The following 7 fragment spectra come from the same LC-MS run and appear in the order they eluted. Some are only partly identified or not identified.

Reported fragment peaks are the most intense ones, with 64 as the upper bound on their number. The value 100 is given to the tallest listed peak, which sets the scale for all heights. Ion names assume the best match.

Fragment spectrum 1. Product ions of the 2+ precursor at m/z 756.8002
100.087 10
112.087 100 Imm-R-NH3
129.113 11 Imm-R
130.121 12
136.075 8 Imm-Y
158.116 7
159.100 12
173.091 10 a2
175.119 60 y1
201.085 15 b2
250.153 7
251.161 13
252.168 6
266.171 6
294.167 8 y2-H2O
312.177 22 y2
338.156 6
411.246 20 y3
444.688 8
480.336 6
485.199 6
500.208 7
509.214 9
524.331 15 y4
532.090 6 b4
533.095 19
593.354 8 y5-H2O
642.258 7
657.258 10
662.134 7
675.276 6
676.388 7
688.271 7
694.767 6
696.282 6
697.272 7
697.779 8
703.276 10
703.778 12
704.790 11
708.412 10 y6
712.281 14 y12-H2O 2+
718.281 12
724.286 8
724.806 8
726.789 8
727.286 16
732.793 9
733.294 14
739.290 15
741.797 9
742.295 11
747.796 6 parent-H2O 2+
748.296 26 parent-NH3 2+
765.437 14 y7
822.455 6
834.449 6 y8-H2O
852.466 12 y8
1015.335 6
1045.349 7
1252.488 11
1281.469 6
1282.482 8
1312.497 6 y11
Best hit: AEYDESGPSIVHR, carrying an iron(III) ion in place of three protons (+52.911 Da) at an undetermined site, probability 0.90

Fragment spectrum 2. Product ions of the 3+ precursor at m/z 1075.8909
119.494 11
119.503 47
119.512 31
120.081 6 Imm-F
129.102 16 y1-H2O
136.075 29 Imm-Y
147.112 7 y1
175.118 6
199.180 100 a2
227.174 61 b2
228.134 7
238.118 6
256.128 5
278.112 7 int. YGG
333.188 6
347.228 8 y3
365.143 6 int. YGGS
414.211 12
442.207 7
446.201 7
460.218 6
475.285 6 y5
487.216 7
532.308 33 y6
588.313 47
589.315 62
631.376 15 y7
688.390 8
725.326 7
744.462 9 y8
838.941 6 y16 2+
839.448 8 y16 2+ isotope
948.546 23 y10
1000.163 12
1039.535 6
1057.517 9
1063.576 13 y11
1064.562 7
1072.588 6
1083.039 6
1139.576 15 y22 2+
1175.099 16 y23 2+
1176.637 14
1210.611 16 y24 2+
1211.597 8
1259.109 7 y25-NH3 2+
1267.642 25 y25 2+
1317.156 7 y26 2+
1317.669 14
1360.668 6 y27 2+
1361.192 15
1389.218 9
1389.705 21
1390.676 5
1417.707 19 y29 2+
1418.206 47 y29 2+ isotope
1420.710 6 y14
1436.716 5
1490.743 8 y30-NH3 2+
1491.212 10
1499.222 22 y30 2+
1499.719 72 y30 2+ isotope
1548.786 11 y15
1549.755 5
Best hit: IIYGGSVNAANSSELAKQEDIDGFLVGGASLK at M+2, probability 0.98
Chemical formula: C141H227N37O49

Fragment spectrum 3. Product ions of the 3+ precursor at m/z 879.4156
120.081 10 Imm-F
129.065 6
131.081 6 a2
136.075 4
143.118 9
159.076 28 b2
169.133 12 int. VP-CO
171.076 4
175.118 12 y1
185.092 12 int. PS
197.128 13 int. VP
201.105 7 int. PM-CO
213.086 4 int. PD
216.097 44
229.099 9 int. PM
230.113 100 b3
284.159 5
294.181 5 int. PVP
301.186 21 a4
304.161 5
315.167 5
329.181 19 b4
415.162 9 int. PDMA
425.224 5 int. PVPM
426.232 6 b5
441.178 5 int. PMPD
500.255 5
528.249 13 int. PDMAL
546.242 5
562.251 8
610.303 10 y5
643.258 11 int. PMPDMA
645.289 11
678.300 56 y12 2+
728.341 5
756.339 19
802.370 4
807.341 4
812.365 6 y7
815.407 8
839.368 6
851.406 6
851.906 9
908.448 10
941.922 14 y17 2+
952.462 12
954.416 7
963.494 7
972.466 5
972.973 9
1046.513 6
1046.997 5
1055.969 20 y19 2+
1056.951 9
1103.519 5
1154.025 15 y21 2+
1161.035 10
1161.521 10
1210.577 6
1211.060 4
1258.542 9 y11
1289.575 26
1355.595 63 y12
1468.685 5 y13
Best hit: SAAVPVPMPDMALPPSFDSDNPSHR at M+1, probability 0.99
Chemical formula: C114H175N31O37S2

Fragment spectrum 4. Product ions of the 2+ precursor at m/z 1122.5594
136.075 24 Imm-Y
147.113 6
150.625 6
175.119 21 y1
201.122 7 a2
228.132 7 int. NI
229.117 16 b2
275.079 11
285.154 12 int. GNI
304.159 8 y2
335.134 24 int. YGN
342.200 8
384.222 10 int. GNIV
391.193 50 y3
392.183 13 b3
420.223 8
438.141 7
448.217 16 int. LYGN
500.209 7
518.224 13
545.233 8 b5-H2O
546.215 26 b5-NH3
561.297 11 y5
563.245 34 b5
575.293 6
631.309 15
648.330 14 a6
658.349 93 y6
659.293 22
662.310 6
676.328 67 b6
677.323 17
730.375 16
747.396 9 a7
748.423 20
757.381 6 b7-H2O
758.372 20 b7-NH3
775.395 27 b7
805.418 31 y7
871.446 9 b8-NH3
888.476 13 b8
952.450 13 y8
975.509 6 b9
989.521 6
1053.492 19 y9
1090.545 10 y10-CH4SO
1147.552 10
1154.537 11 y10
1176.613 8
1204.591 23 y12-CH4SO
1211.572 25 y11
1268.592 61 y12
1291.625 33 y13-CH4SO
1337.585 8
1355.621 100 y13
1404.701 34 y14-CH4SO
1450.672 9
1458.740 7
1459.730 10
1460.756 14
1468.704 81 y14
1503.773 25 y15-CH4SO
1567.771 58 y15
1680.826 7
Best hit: DLYGNIVLSGGTTM(+15.99)FPGISER at M+1, probability 0.99
Chemical formula: C98H155N25O33S

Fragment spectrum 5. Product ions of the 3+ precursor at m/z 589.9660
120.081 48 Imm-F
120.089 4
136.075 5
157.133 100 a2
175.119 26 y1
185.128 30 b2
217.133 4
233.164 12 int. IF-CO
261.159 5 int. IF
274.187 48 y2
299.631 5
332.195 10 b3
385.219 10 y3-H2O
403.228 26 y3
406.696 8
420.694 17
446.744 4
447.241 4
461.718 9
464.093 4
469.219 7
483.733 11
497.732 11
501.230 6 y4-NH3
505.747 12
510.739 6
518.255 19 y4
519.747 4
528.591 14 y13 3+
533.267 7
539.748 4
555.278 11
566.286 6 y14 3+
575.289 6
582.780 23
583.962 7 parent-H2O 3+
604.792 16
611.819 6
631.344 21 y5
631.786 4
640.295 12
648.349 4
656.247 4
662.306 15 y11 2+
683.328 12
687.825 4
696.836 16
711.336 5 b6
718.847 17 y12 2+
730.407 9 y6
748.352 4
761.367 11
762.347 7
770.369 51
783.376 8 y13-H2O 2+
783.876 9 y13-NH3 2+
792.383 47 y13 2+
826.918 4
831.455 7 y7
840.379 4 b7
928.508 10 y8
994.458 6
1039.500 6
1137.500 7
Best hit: AIFLDLEPTVIDEVR and a calcium ion in place of two protons (+37.947 Da), position not fixed by the fragments, probability 0.90

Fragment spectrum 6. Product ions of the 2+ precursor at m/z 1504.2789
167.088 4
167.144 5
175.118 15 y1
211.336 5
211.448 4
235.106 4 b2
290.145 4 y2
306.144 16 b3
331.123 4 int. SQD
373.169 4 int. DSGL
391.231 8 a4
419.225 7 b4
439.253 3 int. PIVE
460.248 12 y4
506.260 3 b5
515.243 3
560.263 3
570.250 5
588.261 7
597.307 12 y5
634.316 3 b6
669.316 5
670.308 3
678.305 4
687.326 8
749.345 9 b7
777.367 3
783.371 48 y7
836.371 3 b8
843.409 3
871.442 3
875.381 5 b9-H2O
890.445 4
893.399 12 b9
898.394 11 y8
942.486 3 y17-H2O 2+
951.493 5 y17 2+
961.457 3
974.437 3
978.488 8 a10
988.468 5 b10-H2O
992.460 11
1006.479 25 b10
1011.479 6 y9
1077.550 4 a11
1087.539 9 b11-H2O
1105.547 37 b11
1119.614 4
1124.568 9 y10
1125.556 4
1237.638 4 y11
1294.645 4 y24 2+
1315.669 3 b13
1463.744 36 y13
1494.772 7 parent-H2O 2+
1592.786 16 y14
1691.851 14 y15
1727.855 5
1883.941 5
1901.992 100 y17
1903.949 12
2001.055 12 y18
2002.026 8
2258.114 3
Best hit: YAAISQDSGLVPIVEPEILLDGEHGIDR at M+1, probability 0.99
Chemical formula: C133H212N34O45

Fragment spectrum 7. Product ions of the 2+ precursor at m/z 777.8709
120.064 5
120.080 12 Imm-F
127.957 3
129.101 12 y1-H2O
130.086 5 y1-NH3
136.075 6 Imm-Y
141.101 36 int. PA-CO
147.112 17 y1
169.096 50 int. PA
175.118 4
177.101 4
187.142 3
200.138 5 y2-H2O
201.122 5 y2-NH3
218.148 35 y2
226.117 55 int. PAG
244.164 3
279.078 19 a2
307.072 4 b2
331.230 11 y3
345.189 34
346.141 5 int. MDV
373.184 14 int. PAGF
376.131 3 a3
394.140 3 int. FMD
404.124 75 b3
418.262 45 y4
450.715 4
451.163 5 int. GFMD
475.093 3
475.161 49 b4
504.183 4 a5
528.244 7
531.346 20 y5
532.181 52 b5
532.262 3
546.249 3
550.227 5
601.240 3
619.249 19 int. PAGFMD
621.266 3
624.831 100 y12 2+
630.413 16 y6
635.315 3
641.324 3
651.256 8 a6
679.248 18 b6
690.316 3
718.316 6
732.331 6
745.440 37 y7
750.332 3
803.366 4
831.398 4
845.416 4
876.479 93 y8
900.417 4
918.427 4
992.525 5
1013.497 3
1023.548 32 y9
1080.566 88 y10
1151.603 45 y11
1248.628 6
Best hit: C(+39.99)YPAGFMDVISIAK, probability 0.75

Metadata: Sample species: Marchantia polymorpha. Experimental condition: run type: fraction series; material: thallus with rhizoids; pooled conditions: Tak-1, Tak-2, Mpfer-1, Mpmri-1; extract: strong cation exchange fractionation; fraction: SCX fraction 7. The protease used was trypsin. Mass spectrometer: Q Exactive Plus. Fragmentation method: HCD.